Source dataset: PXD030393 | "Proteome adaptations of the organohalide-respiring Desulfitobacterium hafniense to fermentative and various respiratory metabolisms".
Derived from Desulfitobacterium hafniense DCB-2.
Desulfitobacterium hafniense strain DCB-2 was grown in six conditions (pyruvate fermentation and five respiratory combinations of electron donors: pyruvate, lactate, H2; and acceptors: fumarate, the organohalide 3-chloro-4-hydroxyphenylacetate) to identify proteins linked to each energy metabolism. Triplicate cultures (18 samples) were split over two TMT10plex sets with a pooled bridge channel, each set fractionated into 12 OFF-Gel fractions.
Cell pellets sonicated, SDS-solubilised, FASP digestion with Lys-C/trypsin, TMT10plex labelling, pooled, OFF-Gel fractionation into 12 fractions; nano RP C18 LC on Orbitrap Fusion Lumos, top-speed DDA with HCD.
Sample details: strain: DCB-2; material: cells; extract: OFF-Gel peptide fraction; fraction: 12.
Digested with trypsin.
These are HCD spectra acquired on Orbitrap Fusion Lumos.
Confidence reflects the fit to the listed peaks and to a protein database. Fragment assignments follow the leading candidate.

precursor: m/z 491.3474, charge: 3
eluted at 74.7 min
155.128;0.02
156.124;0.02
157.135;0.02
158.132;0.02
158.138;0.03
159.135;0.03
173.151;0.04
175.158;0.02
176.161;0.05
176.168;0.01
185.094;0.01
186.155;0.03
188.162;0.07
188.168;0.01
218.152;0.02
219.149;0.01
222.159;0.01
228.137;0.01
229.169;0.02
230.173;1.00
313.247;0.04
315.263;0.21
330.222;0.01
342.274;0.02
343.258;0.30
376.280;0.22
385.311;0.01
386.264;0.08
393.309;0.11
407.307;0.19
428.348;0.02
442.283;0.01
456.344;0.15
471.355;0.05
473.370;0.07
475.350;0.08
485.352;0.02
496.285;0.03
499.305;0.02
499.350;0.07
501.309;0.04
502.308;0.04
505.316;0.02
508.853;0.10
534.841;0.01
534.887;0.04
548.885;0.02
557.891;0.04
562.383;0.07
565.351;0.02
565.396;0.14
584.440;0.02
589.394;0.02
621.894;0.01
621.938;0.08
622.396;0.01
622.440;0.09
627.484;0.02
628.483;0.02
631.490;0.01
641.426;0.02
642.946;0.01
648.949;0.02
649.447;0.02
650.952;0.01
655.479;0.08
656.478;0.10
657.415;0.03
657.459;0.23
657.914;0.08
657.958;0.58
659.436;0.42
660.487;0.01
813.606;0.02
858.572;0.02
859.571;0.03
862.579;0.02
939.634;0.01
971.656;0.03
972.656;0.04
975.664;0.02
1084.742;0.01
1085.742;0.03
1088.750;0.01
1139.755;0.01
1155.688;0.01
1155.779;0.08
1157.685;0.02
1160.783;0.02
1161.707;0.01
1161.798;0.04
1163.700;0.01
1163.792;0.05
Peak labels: 230.173 -> intact tag, 315.263 -> a1, 330.222 -> y4++, 343.258 -> b1, 376.280 -> y1, 407.307 -> b3++, 428.348 -> a2, 456.344 -> b2, 475.350 -> y2, 485.352 -> precursor-H2O+++, 499.350 -> b5++, 508.853 -> y5++, 548.885 -> b6++, 562.383 -> y3, 565.396 -> y6++, 641.426 -> y4-H2O, 659.436 -> y4, 813.606 -> b3
Call: [+229.1629]-ILK[+229.1629]PSVK[+229.1629]
Conf.: 99%
Runners-up: none
Mods: a TMT 6/10/11-plex tag on the N-terminus, a TMT 6/10/11-plex tag on K3 and a TMT 6/10/11-plex tag on K7
Molecular formula: C61[13C]12H129N12[15N]3O15
Error: +6.6 ppm
Backbone bonds with an ion: 6 of 6
Protein's organism: Desulfitobacterium hafniense
Precursor neutral mass: 1471.020 Da